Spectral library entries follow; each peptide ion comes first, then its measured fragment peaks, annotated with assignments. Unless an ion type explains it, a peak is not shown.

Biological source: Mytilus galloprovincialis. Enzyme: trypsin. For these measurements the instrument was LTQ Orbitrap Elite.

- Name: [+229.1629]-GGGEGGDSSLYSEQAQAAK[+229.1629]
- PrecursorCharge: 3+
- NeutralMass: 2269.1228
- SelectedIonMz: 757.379
Ion m/z  I  assignment
101.070  12  imm Q
136.075  77  imm Y
189.087  12  SE-CO internal
200.103  12  QA internal
217.082  15  SE internal
230.169  99  cleaved tag
344.213  17  b2
376.274  45  y1
447.311  62  y2
518.348  55  y3
530.276  27  b4
644.317  19  b6
646.405  20  y4
717.443  30  y5
759.344  76  b7
846.376  18  b8
915.395  48  b9-H2O
933.405  100  b9
1018.491  31  a10
1046.489  49  b10
$$$$
Confidence: 99%

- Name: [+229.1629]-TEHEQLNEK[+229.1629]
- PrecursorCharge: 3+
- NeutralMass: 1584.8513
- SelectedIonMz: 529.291
Ion m/z  I  assignment
101.070  7  imm Q
102.055  13  imm E
110.071  52  imm H
230.170  36  cleaved tag
239.114  2  EH-CO internal
240.098  5  EQ-H2O internal
258.108  3  EQ internal
267.108  3  EH internal
303.223  4  a1
331.218  11  b1
376.275  23  y1
432.266  16  a2
442.249  2  b2-H2O
460.260  100  b2
487.309  6  y2-H2O
505.318  20  y2
569.324  42  a3
597.319  79  b3
602.332  3  y3-NH3
619.361  33  y3
698.365  7  a4
726.361  49  b4
732.444  13  y4
843.478  4  y5-NH3
854.419  13  b5
860.505  3  y5
$$$$
Confidence: 99%

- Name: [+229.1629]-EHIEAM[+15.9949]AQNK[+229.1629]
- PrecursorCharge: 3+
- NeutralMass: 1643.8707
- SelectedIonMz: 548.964
Ion m/z  I  assignment
102.055  4  imm E
110.071  17  imm H
230.170  100  cleaved tag
305.182  4  b3++
331.219  4  a1
359.213  20  b1
369.703  11  b4++
376.275  34  y1
405.222  7  b5++
468.277  9  a2
490.319  22  y2
496.271  65  b2
601.352  8  y3-NH3
609.356  11  b3
618.378  10  y3
689.414  10  y4
738.399  13  b4
809.435  7  b5
$$$$
Confidence: 99%

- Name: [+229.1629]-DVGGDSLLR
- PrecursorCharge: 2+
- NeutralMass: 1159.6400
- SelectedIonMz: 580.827
Ion m/z  I  assignment
112.087  8  imm R-NH3
158.093  18  y1-NH3
175.119  94  y1
230.170  100  cleaved tag
271.177  18  y2-NH3
288.204  10  y2
345.196  36  b1
444.266  10  b2
488.318  42  y4
558.309  10  b4
673.336  77  b5
699.380  22  y7-H2O
717.387  9  y7
732.372  17  a6
742.357  14  b6-H2O
760.366  66  b6
816.458  30  y8
845.453  19  a7
873.450  17  b7
$$$$
Confidence: 99%